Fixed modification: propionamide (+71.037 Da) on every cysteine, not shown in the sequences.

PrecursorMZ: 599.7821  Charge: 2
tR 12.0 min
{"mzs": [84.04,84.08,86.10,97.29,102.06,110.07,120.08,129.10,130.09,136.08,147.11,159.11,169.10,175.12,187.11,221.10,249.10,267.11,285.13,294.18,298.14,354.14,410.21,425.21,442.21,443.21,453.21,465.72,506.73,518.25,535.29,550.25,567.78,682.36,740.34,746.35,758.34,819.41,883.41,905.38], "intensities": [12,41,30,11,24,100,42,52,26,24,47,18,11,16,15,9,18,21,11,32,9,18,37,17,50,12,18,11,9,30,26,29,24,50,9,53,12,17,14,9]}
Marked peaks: y1 (147.11) | y2 (294.18) | y6 (746.35) | y7 (883.41) | y7++ (442.21) | y8++ (506.73) | y9++ (550.25) | b2 (187.11) | b4 (453.21) | b7 (758.34) | b8 (905.38) | y1-H2O (129.10) | y1-NH3 (130.09) | y5-CH4SO (535.29) | y6-CH4SO (682.36) | y7-CH4SO (819.41) | y7-CH4SO++ (410.21) | y9-CH4SO++ (518.25) | b2-H2O (169.10) | b3-H2O (298.14) | b7-H2O (740.34) | a2 (159.11) | a4 (425.21) | precursor-CH4SO++ (567.78) | internal EH-H2O (249.10) | internal EH (267.11) | internal HF (285.13) | internal SEH (354.14) | imm. E-H2O (84.04) | imm. K-NH3 (84.08) | imm. E (102.06) | imm. H (110.07) | imm. F (120.08)
Candidates, best first:
* VSEHFSAM[+15.9949]FK: secure, 99%
Monoisotopic mass: 1197.5488 Da; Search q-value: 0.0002; Species: Homo sapiens; Measured neutral mass: 1197.550 Da

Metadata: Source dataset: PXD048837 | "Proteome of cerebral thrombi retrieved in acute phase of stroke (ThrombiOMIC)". The sample was taken from Homo sapiens. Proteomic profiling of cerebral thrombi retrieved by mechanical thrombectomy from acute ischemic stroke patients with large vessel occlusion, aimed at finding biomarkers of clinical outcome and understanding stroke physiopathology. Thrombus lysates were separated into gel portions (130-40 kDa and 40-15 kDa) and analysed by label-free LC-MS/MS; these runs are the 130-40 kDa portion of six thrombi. Conditions of this sample: material: cerebral thrombus; clinical group: acute ischemic stroke with large vessel occlusion; treatment: mechanical thrombectomy; extract: gel portion 130-40 kDa, in-gel tryptic digest. Protein digestion was performed with trypsin. Instrument used: Q Exactive. Fragmentation used: HCD.